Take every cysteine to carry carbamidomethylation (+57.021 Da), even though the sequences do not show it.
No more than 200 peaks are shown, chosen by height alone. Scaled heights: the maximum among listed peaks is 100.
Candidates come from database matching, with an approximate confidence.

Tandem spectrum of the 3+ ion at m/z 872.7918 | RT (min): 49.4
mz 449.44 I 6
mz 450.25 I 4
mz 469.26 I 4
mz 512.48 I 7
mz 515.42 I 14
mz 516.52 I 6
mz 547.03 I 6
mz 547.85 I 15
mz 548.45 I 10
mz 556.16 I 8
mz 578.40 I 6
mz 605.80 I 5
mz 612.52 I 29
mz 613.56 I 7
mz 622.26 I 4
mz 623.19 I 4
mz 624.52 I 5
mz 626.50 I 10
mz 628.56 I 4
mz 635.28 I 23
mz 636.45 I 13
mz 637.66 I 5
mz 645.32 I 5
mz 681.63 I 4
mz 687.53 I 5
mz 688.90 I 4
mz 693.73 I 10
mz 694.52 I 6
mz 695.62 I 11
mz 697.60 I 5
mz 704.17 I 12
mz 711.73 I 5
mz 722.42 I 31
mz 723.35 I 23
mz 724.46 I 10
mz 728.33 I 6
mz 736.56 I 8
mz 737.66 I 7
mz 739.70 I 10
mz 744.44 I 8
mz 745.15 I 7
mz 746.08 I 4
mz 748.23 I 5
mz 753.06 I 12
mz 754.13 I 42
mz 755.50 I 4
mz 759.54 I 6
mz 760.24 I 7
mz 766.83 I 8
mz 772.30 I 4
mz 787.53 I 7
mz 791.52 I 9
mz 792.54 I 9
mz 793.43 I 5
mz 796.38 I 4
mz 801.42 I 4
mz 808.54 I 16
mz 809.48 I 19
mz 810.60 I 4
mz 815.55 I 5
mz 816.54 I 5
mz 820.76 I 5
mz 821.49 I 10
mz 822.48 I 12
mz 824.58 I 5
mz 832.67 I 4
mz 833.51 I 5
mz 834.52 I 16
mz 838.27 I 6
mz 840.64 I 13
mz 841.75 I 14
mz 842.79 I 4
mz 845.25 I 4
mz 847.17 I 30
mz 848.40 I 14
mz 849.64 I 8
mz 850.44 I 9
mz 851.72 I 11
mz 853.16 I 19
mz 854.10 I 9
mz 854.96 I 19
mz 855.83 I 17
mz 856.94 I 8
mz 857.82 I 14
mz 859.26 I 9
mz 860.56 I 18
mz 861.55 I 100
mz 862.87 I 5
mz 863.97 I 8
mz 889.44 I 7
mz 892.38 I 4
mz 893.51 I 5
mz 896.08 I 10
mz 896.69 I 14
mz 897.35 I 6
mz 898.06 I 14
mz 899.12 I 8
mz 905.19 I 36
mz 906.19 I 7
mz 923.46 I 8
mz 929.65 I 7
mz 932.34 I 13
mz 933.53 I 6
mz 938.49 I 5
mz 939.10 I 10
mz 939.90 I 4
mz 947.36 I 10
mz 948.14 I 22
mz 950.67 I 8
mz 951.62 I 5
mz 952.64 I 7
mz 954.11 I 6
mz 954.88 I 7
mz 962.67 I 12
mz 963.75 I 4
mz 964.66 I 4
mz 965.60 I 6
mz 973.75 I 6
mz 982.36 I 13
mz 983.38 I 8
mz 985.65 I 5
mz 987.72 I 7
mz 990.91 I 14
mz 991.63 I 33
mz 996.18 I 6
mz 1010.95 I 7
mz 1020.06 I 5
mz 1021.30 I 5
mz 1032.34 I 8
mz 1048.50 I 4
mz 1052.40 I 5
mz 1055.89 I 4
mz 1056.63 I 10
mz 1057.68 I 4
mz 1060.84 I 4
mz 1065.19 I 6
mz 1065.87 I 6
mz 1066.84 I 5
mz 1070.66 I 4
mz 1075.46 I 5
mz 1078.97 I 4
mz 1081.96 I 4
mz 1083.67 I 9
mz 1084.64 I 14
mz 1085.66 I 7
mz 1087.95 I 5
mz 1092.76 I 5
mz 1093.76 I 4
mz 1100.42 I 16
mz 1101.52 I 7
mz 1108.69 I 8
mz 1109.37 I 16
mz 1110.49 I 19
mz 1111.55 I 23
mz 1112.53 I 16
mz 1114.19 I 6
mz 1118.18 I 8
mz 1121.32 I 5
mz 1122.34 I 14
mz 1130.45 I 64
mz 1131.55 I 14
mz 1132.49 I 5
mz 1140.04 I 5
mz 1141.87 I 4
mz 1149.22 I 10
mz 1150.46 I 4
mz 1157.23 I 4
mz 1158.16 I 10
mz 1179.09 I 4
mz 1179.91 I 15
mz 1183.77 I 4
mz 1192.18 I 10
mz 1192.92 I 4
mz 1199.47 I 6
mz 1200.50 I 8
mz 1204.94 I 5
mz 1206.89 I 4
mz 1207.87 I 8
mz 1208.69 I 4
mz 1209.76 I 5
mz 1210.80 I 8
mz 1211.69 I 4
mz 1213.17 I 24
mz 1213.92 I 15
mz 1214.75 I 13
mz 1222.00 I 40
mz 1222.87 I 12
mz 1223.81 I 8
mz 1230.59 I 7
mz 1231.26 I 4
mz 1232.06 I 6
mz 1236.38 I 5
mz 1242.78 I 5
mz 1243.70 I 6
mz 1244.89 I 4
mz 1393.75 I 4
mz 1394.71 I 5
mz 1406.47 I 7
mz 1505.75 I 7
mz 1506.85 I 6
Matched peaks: 612.52 (y10++); 754.13 (y6); 791.52 (b7-NH3); 808.54 (b7); 905.19 (y15++); 932.34 (b16++); 962.67 (y16++); 1100.42 (b19++); 1222.00 (b21++); 1393.75 (b12)
Proposed sequence: QLVPVRDQSLQEELARQHANER
How sure: near certain
Molecular formula: C109H182N38O37
Calculated mass: 2615.3528 Da
Explained intensity: 11%
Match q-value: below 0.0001
From protein: Alpha-actinin-2 (Actn2, Q9JI91)
Species: Mus musculus
Observed mass: 2615.354 Da

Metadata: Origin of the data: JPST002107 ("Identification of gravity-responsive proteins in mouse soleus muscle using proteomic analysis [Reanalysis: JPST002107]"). Source organism: Mus musculus. Experimental condition: strain: C57BL/6J; material: soleus muscle; treatment: hypergravity. Proteolytic enzyme: trypsin. Recorded on LTQ Orbitrap Elite. Fragment m/z values are accurate only to about 0.5.